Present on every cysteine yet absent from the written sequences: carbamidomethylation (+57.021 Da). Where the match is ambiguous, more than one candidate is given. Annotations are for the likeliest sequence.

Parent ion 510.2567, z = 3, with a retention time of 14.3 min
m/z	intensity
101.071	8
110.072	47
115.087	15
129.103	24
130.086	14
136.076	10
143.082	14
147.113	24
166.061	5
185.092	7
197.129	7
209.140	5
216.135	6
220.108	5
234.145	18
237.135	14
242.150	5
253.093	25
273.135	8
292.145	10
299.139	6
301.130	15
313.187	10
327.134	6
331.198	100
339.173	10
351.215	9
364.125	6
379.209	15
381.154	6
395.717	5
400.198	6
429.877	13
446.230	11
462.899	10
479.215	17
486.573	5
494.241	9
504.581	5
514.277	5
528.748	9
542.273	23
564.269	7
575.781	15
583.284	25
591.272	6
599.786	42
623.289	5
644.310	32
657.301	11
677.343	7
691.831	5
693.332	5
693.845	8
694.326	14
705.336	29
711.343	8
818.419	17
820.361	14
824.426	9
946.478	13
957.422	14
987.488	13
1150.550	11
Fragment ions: 147.113 [y1] | 234.145 [y2] | 331.198 [y3] | 446.230 [y4] | 583.284 [y5] | 292.145 [y5^2+] | 711.343 [y6] | 824.426 [y7] | 987.488 [y8] | 1150.550 [y9] | 575.781 [y9^2+] | 644.310 [y10^2+] | 429.877 [y10^3+] | 693.845 [y11^2+] | 462.899 [y11^3+] | 143.082 [b2] | 242.150 [b3] | 379.209 [b4] | 542.273 [b5] | 705.336 [b6] | 818.419 [b7] | 946.478 [b8] | 599.786 [b10^2+] | 691.831 [b12^2+] | 129.103 [y1-H2O] | 130.086 [y1-NH3] | 216.135 [y2-H2O] | 313.187 [y3-H2O] | 693.332 [y6-H2O] | 591.272 [b10-NH3^2+] | 115.087 [a2] | 351.215 [a4] | 514.277 [a5] | 677.343 [a6] | 504.581 [parent-NH3^3+] | 185.092 [internal-PS] | 209.140 [internal-VH-CO] | 237.135 [internal-VH] | 253.093 [internal-HD] | 273.135 [internal-HY-CO] | 299.139 [internal-YY-CO] | 301.130 [internal-HY] | 327.134 [internal-YY] | 381.154 [internal-QHD] | 400.198 [internal-VHY] | 101.071 [immonium Q] | 110.072 [immonium H] | 136.076 [immonium Y]
Potential peptides:
1. AAVHYYLQHDPSK, probability 99%
Theoretical neutral mass: 1527.7470 Da; Precursor mass error: +0.8 ppm; Explained intensity: 84%; Bonds covered: 11 of 12; Protein match: Uncharacterized protein (VC_1150, Q9KSV6); Species: Vibrio cholerae; Neutral mass: 1527.748 Da

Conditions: The sample analysed here came from Vibrio cholerae O1 biovar El Tor str. N16961. Conditions of this sample: strain: N16961; material: membrane fraction; fraction: gel band 10. Protease for the digest: trypsin. The data come from Orbitrap Fusion Lumos.